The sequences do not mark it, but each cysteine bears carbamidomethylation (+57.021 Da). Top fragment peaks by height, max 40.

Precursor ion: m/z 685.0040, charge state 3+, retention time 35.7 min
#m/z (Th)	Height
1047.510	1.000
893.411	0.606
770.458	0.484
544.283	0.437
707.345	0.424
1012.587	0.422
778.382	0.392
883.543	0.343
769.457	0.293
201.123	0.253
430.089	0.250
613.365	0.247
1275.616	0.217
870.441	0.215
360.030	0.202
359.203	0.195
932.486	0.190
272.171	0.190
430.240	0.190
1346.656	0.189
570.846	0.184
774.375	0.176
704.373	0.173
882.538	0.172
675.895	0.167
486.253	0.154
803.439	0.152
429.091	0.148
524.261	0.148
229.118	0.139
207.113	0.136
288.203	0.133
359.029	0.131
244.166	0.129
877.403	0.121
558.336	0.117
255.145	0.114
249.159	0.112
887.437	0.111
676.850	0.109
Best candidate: VAFRETVEDIDAYNASPR (prob. 0.99)
Modified residues: none
Theoretical neutral mass: 2051.9912 Da
Bond coverage: 11 of 17
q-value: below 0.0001
Source protein: Cyclin dependent-like protein (CTHT_0002560, G0RZD3)
Location: 329-346
Precursor neutral mass: 2051.990 Da
Order not shown by the fragments: V1-T6, P17-R18
Marked peaks: internal TV 201.123; y(4)-NH3²⁺ 207.113; internal VE 229.118; y(2)-NH3 255.145; y(2) 272.171; y(3) 359.203; y(4) 430.240; b(9)²⁺ 524.261; y(5) 544.283; b(6) 704.373; y(6) 707.345; y(7) 778.382; b(7) 803.439; y(8) 893.411; b(8) 932.486; b(9) 1047.510; b(11) 1275.616; b(12) 1346.656

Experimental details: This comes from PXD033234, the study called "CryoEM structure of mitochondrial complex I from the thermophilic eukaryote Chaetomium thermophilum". Organism(s): Thermochaetoides thermophila. Sample conditions: material: purified mitochondrial complex I. Proteins were cut into peptides with trypsin. MS instrument: Orbitrap Fusion Lumos | fragmentation: HCD.